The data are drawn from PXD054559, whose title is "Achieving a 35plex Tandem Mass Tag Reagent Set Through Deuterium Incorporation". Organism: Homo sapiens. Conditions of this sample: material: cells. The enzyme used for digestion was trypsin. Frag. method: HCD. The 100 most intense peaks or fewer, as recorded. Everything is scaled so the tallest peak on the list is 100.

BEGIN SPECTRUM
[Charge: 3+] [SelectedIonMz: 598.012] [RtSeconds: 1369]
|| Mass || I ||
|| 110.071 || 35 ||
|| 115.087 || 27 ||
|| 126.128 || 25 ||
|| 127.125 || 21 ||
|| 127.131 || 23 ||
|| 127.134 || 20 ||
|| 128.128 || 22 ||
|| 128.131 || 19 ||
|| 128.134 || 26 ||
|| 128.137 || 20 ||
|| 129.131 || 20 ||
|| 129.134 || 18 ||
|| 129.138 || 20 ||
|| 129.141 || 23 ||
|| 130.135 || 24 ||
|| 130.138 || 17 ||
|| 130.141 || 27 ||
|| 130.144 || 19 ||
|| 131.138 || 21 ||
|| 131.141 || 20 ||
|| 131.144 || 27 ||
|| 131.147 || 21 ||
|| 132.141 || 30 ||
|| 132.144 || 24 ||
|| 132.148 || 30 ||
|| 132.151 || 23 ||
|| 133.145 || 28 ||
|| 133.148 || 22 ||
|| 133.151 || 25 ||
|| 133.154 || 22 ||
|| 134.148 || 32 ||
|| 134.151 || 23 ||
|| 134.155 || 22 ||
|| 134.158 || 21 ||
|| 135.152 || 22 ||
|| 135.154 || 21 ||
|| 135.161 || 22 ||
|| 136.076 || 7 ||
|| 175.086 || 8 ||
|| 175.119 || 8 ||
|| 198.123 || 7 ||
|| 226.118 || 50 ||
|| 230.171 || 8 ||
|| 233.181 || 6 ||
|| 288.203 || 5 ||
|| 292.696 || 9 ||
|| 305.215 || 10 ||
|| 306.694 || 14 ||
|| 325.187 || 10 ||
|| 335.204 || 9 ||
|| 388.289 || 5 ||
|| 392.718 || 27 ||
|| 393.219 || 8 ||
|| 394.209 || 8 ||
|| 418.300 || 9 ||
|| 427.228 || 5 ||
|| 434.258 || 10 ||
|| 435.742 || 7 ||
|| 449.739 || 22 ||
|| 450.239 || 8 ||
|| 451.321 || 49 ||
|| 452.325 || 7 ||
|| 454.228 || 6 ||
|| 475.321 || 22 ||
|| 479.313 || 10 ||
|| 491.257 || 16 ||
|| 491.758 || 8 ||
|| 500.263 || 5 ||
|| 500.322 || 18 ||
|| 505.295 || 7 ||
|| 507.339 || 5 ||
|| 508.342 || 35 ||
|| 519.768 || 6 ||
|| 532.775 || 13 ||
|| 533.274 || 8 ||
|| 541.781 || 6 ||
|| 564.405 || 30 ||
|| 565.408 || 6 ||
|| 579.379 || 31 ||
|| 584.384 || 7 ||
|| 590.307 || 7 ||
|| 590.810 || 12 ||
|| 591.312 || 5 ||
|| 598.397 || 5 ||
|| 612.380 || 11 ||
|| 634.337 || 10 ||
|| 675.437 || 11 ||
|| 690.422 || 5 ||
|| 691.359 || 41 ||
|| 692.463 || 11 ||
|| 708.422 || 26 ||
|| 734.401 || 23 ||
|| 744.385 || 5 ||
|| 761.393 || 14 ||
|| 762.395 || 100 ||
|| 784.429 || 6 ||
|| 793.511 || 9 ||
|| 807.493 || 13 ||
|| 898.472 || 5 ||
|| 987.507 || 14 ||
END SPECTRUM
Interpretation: (tmtpro)-LGHGDNTTQLK(tmtpro), almost certain, 99%
Modified residues: a TMTpro tag on the N-terminus and a TMTpro tag on K11
Chemical formula: C65[13C]14H132N18[15N]4O24
Backbone bonds with an ion: 10 of 10
Source protein: E3 ubiquitin-protein ligase HERC2 (HERC2, O95714)
Residues: 3131-3141
Order not shown by the fragments: none
Interpreted peaks: immonium H = 110.07 | tag reporter = 126.13 | tag reporter = 127.13 | tag reporter = 127.13 | tag reporter = 127.13 | tag reporter = 128.13 | tag reporter = 128.13 | tag reporter = 128.13 | tag reporter = 128.14 | tag reporter = 129.13 | tag reporter = 129.13 | tag reporter = 129.14 | tag reporter = 129.14 | tag reporter = 130.14 | tag reporter = 130.14 | tag reporter = 130.14 | tag reporter = 130.14 | tag reporter = 131.14 | tag reporter = 131.14 | tag reporter = 131.14 | tag reporter = 131.15 | tag reporter = 132.14 | tag reporter = 132.14 | tag reporter = 132.15 | tag reporter = 132.15 | tag reporter = 133.15 | tag reporter = 133.15 | tag reporter = 133.15 | tag reporter = 133.15 | tag reporter = 134.15 | tag reporter = 134.15 | tag reporter = 134.16 | tag reporter = 134.16 | tag reporter = 135.15 | tag reporter = 135.15 | tag reporter = 135.16 | tag ion = 305.22 | b3++ = 306.69 | b4++ = 335.20 | b5++ = 392.72 | b5++ isotope = 393.22 | b1 = 418.30 | b6++ = 449.74 | b6++ isotope = 450.24 | y1 = 451.32 | y1 isotope = 452.33 | b2 = 475.32 | b7-H2O++ = 491.26 | b7-H2O++ isotope = 491.76 | b7++ = 500.26 | b8-H2O++ = 541.78 | y2 = 564.41 | y2 isotope = 565.41 | a3 = 584.38 | b3 = 612.38 | y3-NH3 = 675.44 | y3 = 692.46 | b5 = 784.43 | y4 = 793.51 | b6 = 898.47